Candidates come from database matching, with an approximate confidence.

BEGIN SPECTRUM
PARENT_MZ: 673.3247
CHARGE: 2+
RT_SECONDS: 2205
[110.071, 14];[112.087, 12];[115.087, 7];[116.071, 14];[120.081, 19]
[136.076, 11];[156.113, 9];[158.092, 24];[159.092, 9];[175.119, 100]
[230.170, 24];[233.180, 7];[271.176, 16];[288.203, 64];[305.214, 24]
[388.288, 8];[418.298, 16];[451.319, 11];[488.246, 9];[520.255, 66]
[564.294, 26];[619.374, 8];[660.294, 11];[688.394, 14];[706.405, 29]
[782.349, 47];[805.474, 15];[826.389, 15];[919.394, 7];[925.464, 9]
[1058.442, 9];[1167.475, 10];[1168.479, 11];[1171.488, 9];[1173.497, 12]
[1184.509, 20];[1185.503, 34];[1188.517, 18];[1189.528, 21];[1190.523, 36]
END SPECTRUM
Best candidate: (tmtpro)-GSDFDCELR (99%)
Monoisotopic mass: 1344.6305 Da
Error: +3.3 ppm
Backbone bonds with an ion: 4 of 8
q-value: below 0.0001
Protein match: Heterogeneous nuclear ribonucleoprotein K (HNRNPK, P61978)
Location: 140-148
Measured neutral mass: 1344.635 Da
Order not shown by the fragments: G1-D3, F4-D5, C6-E7
Fragment matches: 112.087 (imm(R-NH3)), 120.081 (imm(F)), 158.092 (y1-NH3), 175.119 (y1), 271.176 (y2-NH3), 288.203 (y2), 305.214 (whole tag), 520.255 (y4), 564.294 (b3), 782.349 (y6), 826.389 (b5), 1058.442 (b7)

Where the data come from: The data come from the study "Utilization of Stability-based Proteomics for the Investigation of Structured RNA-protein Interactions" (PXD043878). Source organism: Homo sapiens. Sample details: strain: LNCaP; material: nuclear lysate. For digestion, trypsin was used. The fragmentation method was HCD, and the measurements were made on Orbitrap Exploris 480.